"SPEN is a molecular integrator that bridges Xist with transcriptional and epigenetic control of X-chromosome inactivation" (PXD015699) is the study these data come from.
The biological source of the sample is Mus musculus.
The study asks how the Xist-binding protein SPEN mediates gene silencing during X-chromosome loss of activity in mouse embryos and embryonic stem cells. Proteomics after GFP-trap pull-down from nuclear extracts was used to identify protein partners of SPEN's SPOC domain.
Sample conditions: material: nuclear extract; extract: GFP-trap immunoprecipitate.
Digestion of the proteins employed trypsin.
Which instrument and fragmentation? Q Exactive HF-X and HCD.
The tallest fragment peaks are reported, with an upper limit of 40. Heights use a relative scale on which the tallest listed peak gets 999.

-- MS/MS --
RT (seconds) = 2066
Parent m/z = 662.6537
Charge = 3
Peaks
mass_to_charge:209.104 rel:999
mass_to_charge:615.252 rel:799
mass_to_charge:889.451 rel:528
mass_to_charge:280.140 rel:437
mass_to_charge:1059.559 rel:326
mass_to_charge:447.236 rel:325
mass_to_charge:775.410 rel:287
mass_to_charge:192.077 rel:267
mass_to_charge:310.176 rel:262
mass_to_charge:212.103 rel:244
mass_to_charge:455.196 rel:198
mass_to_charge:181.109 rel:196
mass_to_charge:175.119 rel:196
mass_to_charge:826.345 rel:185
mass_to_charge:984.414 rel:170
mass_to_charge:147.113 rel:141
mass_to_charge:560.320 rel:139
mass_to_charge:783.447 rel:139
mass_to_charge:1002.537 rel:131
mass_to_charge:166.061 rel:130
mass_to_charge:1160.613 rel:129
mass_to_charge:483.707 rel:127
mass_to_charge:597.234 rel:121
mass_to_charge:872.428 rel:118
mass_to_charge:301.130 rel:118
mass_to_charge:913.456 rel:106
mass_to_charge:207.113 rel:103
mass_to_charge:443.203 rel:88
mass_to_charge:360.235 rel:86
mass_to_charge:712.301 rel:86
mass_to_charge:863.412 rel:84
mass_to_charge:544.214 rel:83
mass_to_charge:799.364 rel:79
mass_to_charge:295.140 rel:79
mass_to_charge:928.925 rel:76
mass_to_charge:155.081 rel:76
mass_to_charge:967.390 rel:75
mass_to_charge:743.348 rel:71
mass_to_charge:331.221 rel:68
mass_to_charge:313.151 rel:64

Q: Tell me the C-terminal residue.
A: Lysine, symbol K.

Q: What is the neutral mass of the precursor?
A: M = (m/z − 1.00728) × 3 = 1984.939 Da.

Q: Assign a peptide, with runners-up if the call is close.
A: AHAYGDPNTGLNSQLHYK (very high)

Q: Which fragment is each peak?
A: {"y1": 147.113, "a2": 181.109, "b2": 209.104, "internal-PN": 212.103, "b3": 280.140, "internal-PNT-H2O": 295.140, "internal-HY": 301.130, "y2": 310.176, "internal-PNT": 313.151, "b4": 443.203, "y3": 447.236, "b9-H2O²⁺": 455.196, "b10-H2O²⁺": 483.707, "y4": 560.320, "b6": 615.252, "b7": 712.301, "y6": 775.410, "b8": 826.345, "y7-NH3": 872.428, "y7": 889.451, "b10-NH3": 967.390, "b10": 984.414, "y8": 1002.537, "y9": 1059.559, "y10": 1160.613}

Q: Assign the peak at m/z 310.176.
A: That peak, m/z 310.176, is y2: the last 2 residues (YK), charge 1+.

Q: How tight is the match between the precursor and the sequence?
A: Taking 662.6537 as the calculated m/z, the error equals +0.1 ppm.